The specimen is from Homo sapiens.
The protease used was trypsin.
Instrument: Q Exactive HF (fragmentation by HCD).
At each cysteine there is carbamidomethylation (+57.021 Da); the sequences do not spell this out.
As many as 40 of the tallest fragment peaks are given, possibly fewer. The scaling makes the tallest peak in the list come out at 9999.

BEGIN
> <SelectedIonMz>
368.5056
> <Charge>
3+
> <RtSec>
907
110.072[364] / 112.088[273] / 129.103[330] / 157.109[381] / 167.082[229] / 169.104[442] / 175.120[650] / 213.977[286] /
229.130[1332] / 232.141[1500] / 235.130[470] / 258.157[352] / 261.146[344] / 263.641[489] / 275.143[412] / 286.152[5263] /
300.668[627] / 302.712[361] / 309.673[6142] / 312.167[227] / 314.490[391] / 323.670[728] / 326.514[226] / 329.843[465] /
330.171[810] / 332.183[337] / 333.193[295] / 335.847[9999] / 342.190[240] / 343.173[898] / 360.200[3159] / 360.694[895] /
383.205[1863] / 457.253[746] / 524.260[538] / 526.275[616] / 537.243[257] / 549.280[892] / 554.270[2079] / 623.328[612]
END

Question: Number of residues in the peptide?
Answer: The peptide has 9 residues.

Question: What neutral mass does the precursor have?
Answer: The calculation (m/z − 1.00728) × 3 returns 1102.495 Da.

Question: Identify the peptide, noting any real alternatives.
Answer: REPPS[Phospho]PQGR [confident, 99%]

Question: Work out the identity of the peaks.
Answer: 112.088 (imm(R-NH3)) | 157.109 (y1-H2O) | 175.120 (y1) | 229.130 (y4(2+)) | 232.141 (y2) | 258.157 (a2) | 263.641 (y5-H3PO4(2+)) | 275.143 (b5-H3PO4(2+)) | 286.152 (b2) | 312.167 (y6-H3PO4(2+)) | 323.670 (b6-H3PO4(2+)) | 335.847 (prec-H3PO4(3+)) | 342.190 (y3-H2O) | 343.173 (y3-NH3) | 360.200 (y3) | 360.694 (y7-H3PO4(2+)) | 383.205 (b3) | 457.253 (y4) | 526.275 (y5-H3PO4) | 549.280 (b5-H3PO4) | 623.328 (y6-H3PO4)

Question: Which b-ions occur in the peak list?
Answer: b2 and b3.